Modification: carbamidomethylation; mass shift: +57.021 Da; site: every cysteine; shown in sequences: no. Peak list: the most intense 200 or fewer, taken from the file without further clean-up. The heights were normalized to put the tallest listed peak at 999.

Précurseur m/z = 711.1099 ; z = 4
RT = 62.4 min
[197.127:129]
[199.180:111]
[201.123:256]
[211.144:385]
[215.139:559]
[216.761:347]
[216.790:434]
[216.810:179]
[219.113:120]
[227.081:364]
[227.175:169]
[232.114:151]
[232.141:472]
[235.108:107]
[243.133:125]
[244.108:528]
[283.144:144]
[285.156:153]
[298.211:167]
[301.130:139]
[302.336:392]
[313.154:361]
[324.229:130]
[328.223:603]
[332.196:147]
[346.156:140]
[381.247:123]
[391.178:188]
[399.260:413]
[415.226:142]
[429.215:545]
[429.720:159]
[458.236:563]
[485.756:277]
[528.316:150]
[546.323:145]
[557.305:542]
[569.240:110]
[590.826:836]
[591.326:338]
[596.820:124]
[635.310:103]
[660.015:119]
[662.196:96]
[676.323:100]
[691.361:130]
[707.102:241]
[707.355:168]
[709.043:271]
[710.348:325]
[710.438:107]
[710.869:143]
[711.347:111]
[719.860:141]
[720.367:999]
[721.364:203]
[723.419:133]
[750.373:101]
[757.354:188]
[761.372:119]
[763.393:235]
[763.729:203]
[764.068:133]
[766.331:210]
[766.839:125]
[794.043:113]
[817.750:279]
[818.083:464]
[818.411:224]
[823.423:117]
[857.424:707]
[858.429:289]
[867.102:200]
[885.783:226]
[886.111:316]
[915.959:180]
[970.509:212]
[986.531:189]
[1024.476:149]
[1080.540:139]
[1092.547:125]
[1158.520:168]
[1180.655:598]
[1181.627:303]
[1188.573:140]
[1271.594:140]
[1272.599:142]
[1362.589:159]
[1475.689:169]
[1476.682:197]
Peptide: WGFYYFDRLENGIPILHYVPEGR
Probability correct: 0.99
Other candidates: none
Modified residues: none | Chemical formula: C137H189N33O34 | Monoisotopic mass: 2840.4075 Da | Precursor mass error: +1.1 ppm | Bond coverage: 13 of 22 | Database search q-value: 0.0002 | From protein: glutamate--tRNA ligase (QR46_2235, A0A132NUP5) | Position in protein: 667-689 | Order not shown by the fragments: D7-I13, P14-I15, P20-E21, G22-R23
Ions assigned:
ion	m/z
int VP	197.13
int IL-CO	199.18
int IP	211.14
int LE-CO	215.14
int IL	227.18
y(2)	232.14
int LE	243.13
b(2)	244.11
int NGI	285.16
int HY	301.13
int IPI	324.23
int GIPI	381.25
b(3)	391.18
y(7)^2	429.22
y(7)^2 iso1	429.72
y(4)	458.24
y(8)^2	485.76
y(5)	557.31
y(10)^2	590.83
y(10)^2 iso1	591.33
y(17)^3	660.02
y(18)^3	709.04
y(6)	720.37
y(6) iso1	721.36
int PILHYV	723.42
y(19)^3	763.39
y(19)^3 iso1	763.73
y(19)^3 iso2	764.07
b(12)-NH3^2	766.33
b(12)-NH3^2 iso1	766.84
y(20)^3	817.75
y(20)^3 iso1	818.08
y(20)^3 iso2	818.41
y(7)	857.42
y(7) iso1	858.43
y(22)^3	885.78
y(22)^3 iso1	886.11
y(8)	970.51
y(10)	1180.66

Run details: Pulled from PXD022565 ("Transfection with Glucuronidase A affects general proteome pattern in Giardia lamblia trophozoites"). The specimen is from Giardia duodenalis assemblage B. Sample conditions: strain: WBC6; material: trophozoites; genotype: wild type (untransfected); medium: modified TYI-S-33. The sample was digested using trypsin. Measured on Q Exactive HF (HCD).